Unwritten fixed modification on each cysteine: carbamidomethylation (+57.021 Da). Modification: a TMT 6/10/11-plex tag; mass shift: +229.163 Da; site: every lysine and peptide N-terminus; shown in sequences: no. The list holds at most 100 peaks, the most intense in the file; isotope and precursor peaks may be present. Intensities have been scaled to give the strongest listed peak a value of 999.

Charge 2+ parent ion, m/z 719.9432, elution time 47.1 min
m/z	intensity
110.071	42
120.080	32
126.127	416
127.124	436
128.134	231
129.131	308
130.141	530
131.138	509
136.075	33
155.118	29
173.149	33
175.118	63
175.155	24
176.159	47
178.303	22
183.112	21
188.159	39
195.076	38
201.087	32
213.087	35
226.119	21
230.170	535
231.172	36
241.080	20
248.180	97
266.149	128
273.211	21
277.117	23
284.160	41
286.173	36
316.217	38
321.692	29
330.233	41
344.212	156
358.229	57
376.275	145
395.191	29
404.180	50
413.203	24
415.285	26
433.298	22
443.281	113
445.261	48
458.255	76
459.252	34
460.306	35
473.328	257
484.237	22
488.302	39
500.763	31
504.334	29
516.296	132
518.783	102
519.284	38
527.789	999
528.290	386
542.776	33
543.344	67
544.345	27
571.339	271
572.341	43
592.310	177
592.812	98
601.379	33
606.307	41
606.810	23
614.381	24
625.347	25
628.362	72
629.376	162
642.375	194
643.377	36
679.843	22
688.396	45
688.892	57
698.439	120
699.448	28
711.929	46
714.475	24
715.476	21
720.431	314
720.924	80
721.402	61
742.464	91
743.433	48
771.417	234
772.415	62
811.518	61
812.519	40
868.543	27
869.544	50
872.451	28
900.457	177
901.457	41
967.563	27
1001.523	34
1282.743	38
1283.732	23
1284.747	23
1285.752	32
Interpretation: NNLGPPLQK (almost certain)
Modified residues: only the fixed ones
Theoretical neutral mass: 1437.8709 Da
Intensity explained: 41%
Bonds covered: 7 of 8
Protein match: G patch domain-containing protein 8 (Gpatch8, A2A6A1)
Protein positions: 289-297
Organism: Mus musculus
Neutral mass: 1437.872 Da
Order taken from the database: P6-L7
Fragment matches: 376.28 (y(1)), 504.33 (y(2)), 714.48 (y(4)), 811.52 (y(5)), 868.54 (y(6)), 344.21 (b(1)), 458.26 (b(2)), 571.34 (b(3)), 628.36 (b(4)), 316.22 (a(1)), 543.34 (a(3)), 230.17 (intact tag), 126.13 (reporter), 127.12 (reporter), 128.13 (reporter), 129.13 (reporter), 130.14 (reporter), 131.14 (reporter), 231.17 (intact tag M+1), 544.35 (a(3) M+1), 572.34 (b(3) M+1), 715.48 (y(4) M+1), 812.52 (y(5) M+1)

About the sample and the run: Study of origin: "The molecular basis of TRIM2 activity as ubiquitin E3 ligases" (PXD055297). The study's record names Homo sapiens and Mus musculus. The study identifies ubiquitination substrates of the E3 ligase TRIM2 with ubiquitin-specific proximity labelling and TMT proteomics in transfected HEK293-T cells, maps TMEM106B ubiquitination sites and interactors, and profiles the full proteome of wild type versus TRIM2/TRIM3 double knockout mouse stem cell-derived neurons. Conditions of this sample: method: TMT isobaric labelling, high pH reversed-phase fractionation, nanoLC-MS/MS DDA; fraction: fraction 3. Proteolytic enzyme: trypsin. Fragmentation was carried out by HCD.